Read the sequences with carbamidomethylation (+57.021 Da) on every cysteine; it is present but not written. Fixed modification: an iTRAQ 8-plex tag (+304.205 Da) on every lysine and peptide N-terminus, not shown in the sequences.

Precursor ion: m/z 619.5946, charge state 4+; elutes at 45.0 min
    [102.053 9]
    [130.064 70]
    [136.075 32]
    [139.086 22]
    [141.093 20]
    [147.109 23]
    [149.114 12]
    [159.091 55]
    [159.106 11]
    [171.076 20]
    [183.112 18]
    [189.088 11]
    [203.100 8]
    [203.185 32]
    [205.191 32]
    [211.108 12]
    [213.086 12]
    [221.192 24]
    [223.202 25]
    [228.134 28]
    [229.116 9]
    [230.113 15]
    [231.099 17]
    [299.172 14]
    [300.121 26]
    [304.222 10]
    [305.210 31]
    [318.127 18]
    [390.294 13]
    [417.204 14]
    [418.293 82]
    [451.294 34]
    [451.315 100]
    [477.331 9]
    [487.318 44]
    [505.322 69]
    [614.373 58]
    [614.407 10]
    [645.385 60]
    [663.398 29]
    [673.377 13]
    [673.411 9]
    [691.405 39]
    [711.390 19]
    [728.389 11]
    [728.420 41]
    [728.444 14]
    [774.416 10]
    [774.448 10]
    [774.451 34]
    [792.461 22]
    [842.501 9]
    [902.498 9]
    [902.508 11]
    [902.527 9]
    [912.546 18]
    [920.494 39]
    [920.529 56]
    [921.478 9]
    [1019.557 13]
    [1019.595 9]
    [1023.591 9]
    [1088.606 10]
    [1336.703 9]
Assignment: LSWTQVSTEVQALNYK
ID confidence: 99%
Modifications: only the fixed ones
Formula: C98[13C]14H179N27[15N]2O33
Precursor error: -5.5 ppm
Explained intensity: 57%
Bonds covered: 11 of 15
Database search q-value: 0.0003
Source protein: Titin (TTN, A0ABI8A553)
Residues: 26990-27005
Species: Felis catus
Neutral mass: 2474.349 Da
Order taken from the database: S7-E9, V10-Q11, A12-L13
Peak labels:
102.053	imm E
136.075	imm Y
159.091	imm W
171.076	internal ST-H2O
189.088	internal ST
211.108	internal EV-H2O
228.134	internal QV
229.116	internal EV
230.113	internal TQ
299.172	internal VQA
305.210	cleaved tag
318.127	internal STE
390.294	a1
418.293	b1
451.315	y1
477.331	a2
487.318	b2-H2O
505.322	b2
614.373	y2
673.411	b3-H2O
691.405	b3
711.390	y3-NH3
728.420	y3
774.448	b4-H2O
792.461	b4
902.508	b5-H2O
912.546	y5
920.529	b5
1019.595	b6
1023.591	y6-NH3
1088.606	b7-H2O
1336.703	b9

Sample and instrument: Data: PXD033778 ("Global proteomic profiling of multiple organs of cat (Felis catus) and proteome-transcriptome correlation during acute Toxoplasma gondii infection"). Organism(s): Felis catus. Conditions of this sample: time: 7 days post-infection. The proteins were cleaved with trypsin. Spectra from TripleTOF 5600.